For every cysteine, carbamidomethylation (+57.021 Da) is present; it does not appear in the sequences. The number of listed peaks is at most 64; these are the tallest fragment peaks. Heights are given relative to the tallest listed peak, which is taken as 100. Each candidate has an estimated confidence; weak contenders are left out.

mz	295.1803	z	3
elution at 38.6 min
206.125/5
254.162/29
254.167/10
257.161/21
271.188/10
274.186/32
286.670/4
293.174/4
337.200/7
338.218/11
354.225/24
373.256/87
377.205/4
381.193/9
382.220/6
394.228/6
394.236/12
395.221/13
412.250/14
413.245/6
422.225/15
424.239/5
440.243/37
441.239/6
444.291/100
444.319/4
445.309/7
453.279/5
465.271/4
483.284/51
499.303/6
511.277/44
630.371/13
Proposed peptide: RPWAVVR (confidence 95%)
Elemental formula: C41H66N14O8 | Theoretical neutral mass: 882.5188 Da | Precursor error: +0.3 ppm | Intensity explained: 72% | Bonds covered: 4 of 6 | Residues the ladder does not order: R1-P2, V6-R7
Annotated peaks:
b(2)	254.162
y(2)-NH3	257.161
y(2)	274.186
y(3)	373.256
a(3)	412.250
b(3)-H2O	422.225
b(3)	440.243
y(4)	444.291
a(4)	483.284
b(4)	511.277
y(5)	630.371

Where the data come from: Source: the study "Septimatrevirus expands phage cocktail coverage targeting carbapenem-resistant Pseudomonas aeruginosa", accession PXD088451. The digestion used trypsin. These spectra were measured on timsTOF HT.